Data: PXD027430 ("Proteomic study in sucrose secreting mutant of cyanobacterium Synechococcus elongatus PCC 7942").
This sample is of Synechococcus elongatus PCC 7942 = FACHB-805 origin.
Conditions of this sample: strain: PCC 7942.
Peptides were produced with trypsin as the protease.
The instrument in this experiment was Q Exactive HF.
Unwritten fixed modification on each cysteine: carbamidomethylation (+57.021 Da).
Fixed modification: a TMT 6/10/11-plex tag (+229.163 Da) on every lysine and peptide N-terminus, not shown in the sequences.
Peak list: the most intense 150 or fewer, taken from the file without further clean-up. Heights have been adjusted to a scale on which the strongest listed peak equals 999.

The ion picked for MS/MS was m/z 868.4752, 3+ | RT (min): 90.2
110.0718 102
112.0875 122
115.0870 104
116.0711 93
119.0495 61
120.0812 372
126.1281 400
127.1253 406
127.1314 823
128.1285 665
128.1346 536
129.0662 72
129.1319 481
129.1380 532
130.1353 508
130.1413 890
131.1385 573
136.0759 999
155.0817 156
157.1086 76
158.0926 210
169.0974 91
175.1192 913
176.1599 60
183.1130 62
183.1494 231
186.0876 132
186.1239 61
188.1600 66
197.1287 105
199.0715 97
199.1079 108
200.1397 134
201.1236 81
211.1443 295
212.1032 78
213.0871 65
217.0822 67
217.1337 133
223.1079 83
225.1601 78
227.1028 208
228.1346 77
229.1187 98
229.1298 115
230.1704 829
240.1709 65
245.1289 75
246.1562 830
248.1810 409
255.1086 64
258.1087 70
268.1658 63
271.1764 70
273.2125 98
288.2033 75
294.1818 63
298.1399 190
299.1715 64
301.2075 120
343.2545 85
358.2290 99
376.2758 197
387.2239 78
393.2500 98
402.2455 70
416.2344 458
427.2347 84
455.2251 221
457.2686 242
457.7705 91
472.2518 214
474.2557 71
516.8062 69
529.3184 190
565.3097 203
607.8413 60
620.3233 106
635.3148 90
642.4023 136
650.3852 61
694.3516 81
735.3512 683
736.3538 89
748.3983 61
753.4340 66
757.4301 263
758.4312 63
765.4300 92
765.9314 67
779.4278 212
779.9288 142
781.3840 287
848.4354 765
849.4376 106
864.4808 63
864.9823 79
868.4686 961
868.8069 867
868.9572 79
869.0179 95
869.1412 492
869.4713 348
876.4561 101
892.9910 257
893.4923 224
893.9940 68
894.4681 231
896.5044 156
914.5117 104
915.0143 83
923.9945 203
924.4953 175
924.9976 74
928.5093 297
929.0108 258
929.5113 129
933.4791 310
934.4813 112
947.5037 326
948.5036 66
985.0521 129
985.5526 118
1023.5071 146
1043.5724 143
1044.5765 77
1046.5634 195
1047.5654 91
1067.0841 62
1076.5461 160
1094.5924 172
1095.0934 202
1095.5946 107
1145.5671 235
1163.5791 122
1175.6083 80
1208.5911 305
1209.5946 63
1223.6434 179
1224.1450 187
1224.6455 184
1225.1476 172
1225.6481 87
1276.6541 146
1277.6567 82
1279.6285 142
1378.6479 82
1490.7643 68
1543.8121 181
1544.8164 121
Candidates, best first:
#1 ADLLDRFPGITELGGALYPEAR: 99%
PTMs: only the fixed ones; Calculated monoisotopic mass: 2602.3958 Da; Mass error: +3.1 ppm; Matched intensity: 70%; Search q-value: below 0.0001; Source protein: Allophycocyanin alpha chain-like (Synpcc7942_0802, Q31Q35); Location: 81-102; Protein's organism: Synechococcus elongatus; Precursor neutral mass: 2602.404 Da
Marked peaks:
112.0875 immonium R-17
120.0812 immonium F
126.1281 reporter
127.1253 reporter
127.1314 reporter
128.1285 reporter
128.1346 reporter
129.0662 int GA
129.1319 reporter
129.1380 reporter
130.1353 reporter
130.1413 reporter
131.1385 reporter
136.0759 immonium Y
155.0817 int PG
157.1086 y1-18
158.0926 y1-17
175.1192 y1
186.0876 int GGA
199.1079 int PE-28
201.1236 int DL-28
217.1337 int FP-28
227.1028 int PE
228.1346 int LGG
229.1187 int DL
229.1298 y2-17
230.1704 tag ion
245.1289 int FP
246.1562 y2
268.1658 int PGI
273.2125 a1
298.1399 int PEA
299.1715 int LGGA
301.2075 b1
416.2344 b2
455.2251 y4-17
457.2686 b6(2+)
457.7705 b6(2+) 13C
472.2518 y4
529.3184 b3
607.8413 b9(2+)
635.3148 y5
642.4023 b4
748.3983 y6
757.4301 b5
758.4312 b5 13C
779.4278 b12(2+)
779.9288 b12(2+) 13C
864.4808 b14(2+)
864.9823 b14(2+) 13C
868.4686 precursor(3+)
868.8069 precursor(3+) 13C
869.1412 precursor(3+) 13C2
869.4713 precursor(3+) 13C3
876.4561 y8
892.9910 b15(2+)
893.4923 b15(2+) 13C
893.9940 b15(2+) 13C2
896.5044 b6-17
923.9945 y17(2+)
924.4953 y17(2+) 13C
924.9976 y17(2+) 13C2
928.5093 b16(2+)
929.0108 b16(2+) 13C
929.5113 b16(2+) 13C2
933.4791 y9
934.4813 y9 13C
985.0521 b17(2+)
985.5526 b17(2+) 13C
1043.5724 b7-17
1044.5765 b7-17 13C
1046.5634 y10
1047.5654 y10 13C
1094.5924 y20(2+)
1095.0934 y20(2+) 13C
1095.5946 y20(2+) 13C2
1175.6083 y11
1276.6541 y12
1277.6567 y12 13C
1543.8121 y15
1544.8164 y15 13C
Likely co-fragmented peptide: QFDDLVESYAGQELSEYNLR (3+, m/z 869.09): y2 288.2033, y3 402.2455, y4 565.3097, b3 620.3233, y5 694.3516, b4 735.3512, y6 781.3840, b5 848.4354, y7 894.4681, b6 947.5037, y8 1023.5071, b7 1076.5461, b8 1163.5791, y10 1208.5911, y11 1279.6285